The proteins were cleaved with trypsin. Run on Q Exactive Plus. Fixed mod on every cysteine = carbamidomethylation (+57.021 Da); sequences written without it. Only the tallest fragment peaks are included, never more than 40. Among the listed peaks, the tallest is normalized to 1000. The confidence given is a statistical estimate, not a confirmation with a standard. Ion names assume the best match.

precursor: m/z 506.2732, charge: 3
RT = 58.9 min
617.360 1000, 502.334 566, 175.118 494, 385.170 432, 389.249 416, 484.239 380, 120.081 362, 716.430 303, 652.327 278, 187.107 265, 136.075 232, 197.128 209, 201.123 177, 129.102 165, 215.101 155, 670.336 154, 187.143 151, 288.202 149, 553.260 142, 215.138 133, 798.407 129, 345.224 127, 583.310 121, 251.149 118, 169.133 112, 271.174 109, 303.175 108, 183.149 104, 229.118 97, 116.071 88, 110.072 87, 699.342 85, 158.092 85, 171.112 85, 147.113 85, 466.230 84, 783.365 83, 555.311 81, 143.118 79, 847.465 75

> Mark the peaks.
m/z 175.118: y1 +R
m/z 288.202: y2 +I
m/z 389.249: y3 +T
m/z 502.334: y4 +L
m/z 617.360: y5 +D
m/z 716.430: y6 +V
m/z 847.465: y7 +M
m/z 197.128: b2 +VP
m/z 484.239: b5 +TAD
m/z 583.310: b6 +V
m/z 670.336: b7 +S
m/z 158.092: y1-NH3
m/z 271.174: y2-NH3
m/z 466.230: b5-H2O
m/z 652.327: b7-H2O
m/z 783.365: b8-H2O
m/z 169.133: a2
m/z 555.311: a6
m/z 187.107: int(VS)
m/z 187.143: int(LT-CO)
m/z 201.123: int(DL-CO)
m/z 215.101: int(DV)
m/z 215.138: int(LT)
m/z 229.118: int(DL)
m/z 385.170: int(PTAD)

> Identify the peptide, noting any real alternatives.
VPTADVSMVDLTIR, probability 98%

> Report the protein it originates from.
Glyceraldehyde-3-phosphate dehydrogenase (GapC2, Q9M7R3), residues 235 to 248.

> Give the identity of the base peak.
The ion at m/z 617.360 is y5, corresponding to the last 5 residues (DLTIR), charge 1+.

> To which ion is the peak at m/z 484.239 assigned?
The signal at m/z 484.239 is annotated b5: the first 5 residues (VPTAD), charge 1+.